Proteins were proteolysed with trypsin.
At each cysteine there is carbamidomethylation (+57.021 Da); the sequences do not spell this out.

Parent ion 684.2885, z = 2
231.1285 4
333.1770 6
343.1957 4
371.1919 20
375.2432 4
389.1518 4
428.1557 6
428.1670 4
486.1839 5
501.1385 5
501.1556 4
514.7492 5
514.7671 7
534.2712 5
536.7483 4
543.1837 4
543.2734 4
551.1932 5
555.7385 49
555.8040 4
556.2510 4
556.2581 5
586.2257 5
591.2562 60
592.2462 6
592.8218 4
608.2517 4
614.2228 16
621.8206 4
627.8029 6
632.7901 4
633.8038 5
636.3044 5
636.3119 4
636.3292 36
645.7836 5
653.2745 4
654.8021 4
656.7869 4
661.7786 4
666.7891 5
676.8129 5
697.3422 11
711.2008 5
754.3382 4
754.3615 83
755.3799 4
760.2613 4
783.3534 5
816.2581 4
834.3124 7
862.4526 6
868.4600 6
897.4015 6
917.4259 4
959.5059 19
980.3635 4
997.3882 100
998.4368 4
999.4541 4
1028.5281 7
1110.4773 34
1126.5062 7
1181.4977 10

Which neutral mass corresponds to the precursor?
Computed: 1366.562 Da. Method: (m/z − 1.00728) × 2.

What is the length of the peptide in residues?
It has 11 residues.

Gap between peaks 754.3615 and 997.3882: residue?
The separation is 243.0267, consistent with tyrosine (Y) with phosphorylation at residue mass 243.0297.

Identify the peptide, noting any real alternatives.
{"GEALY[Phospho]GYCNLK": "99%"}

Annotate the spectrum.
{"534.2712": "y_4", "697.3422": "y_5 +Y", "754.3615": "y_6 +G", "997.3882": "y_7 +Y[Phospho]", "1110.4773": "y_8 +L", "555.7385": "y_8++", "1181.4977": "y_9 +A", "591.2562": "y_9++", "371.1919": "b_4", "614.2228": "b_5 +Y[Phospho]", "834.3124": "b_7 +GY", "980.3635": "y_7-NH3", "343.1957": "a_4", "586.2257": "a_5", "428.1557": "internal ALY[Phospho]"}